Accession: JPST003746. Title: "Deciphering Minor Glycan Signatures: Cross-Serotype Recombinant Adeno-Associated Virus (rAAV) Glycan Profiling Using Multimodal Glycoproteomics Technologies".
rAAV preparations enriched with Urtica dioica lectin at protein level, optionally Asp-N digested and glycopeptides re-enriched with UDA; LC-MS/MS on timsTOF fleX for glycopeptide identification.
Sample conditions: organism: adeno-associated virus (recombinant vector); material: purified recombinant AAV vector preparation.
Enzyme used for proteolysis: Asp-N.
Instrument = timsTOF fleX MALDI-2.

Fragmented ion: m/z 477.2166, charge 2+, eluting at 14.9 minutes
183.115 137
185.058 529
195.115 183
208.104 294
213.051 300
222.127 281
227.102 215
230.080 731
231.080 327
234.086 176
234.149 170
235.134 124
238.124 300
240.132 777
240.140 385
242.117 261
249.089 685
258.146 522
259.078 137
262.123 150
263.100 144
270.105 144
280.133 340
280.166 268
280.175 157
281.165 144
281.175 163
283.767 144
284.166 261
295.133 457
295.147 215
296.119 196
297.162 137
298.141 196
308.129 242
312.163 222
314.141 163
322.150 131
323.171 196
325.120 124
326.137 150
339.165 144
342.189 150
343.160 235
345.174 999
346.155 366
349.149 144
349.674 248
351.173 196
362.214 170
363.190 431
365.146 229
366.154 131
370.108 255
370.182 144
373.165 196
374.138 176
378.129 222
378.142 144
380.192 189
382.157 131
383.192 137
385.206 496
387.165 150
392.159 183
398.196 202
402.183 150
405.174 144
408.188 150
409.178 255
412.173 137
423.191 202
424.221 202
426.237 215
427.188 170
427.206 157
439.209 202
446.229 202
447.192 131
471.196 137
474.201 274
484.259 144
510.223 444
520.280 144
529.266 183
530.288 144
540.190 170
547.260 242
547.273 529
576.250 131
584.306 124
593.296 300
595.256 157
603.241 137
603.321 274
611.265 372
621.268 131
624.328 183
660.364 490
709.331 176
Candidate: DNLTM(ox)EKS, 0.99
Modified residues: oxidation on M5
Monoisotopic mass: 952.4172 Da
Share of listed intensity explained: 21%
Cleavages seen: 5 of 7
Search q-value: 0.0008
Precursor neutral mass: 952.419 Da
Order not fixed by the main ion series: D1-N2, K7-S8
What each peak is: b2-17 = 213.05 | b2 = 230.08 | y2 = 234.15 | b3-17 = 326.14 | b3 = 343.16 | y3-18 = 345.17 | y3-17 = 346.16 | y3 = 363.19 | b4-17 = 427.19 | y4-64 = 446.23 | y4 = 510.22 | y5-64 = 547.27 | y5 = 611.27